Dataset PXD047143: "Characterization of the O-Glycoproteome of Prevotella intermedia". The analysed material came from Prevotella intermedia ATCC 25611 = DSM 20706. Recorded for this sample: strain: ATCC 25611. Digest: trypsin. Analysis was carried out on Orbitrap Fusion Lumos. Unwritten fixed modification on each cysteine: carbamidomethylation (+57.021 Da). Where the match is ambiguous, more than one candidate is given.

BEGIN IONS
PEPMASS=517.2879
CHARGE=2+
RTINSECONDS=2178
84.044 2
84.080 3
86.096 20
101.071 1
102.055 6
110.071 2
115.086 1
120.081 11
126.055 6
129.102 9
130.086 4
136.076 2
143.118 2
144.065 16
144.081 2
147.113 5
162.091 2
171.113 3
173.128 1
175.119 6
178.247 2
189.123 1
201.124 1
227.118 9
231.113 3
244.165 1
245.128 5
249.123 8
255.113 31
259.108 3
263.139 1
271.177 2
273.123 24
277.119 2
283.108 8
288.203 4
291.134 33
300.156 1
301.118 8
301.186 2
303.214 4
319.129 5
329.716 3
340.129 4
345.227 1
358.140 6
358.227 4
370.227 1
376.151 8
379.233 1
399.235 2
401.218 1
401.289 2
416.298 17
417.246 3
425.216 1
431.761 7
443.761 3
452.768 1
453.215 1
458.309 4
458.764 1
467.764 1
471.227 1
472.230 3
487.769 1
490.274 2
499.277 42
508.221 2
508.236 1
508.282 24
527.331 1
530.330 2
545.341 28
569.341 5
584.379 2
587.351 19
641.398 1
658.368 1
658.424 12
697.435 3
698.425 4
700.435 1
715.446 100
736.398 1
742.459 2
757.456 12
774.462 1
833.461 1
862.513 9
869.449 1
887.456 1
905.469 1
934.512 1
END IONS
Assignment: [+42.0106]-EFGLELRK [very likely]
Mods: acetylation on the N-terminus
Molecular formula: C47H76N12O14
Cleavages seen: 7 of 7
What each peak is: Imm-E-H2O = 84.04, Imm-K-NH3 = 84.08, Imm-L/I = 86.10, Imm-E = 102.06, Imm-F = 120.08, y1-H2O = 129.10, y1-NH3 = 130.09, internal-GL-CO = 143.12, a1 = 144.07, y1 = 147.11, internal-GL = 171.11, a2 = 291.13, internal-GLE = 300.16, b2-H2O = 301.12, y2 = 303.21, b2 = 319.13, y5^2 = 329.72, b3-H2O = 358.14, y6^2 = 358.23, b3 = 376.15, internal-ELR = 399.24, y3 = 416.30, y7^2 = 431.76, b4-H2O = 471.23, precursor-H2O^2 = 508.28, y4-H2O = 527.33, y4 = 545.34, y5-NH3 = 641.40, y5 = 658.42, y6-H2O = 697.44, y6-NH3 = 698.43, y6 = 715.45, y7 = 862.51, b7-H2O = 869.45, b7 = 887.46